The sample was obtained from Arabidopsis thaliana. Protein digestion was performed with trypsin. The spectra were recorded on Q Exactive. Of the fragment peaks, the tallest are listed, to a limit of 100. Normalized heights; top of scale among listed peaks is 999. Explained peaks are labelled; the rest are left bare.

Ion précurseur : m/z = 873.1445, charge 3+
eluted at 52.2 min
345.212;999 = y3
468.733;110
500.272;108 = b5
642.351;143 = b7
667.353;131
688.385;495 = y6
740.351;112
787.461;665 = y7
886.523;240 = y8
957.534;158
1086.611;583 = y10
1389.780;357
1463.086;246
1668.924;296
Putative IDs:
  TALVDAASVSSLLTTTEAVVTEIPTK (90%)
PTMs: none
Elemental formula: C114H197N27O42
Monoisotopic mass: 2616.4109 Da
Mass error: +0.3 ppm
Observed mass: 2616.412 Da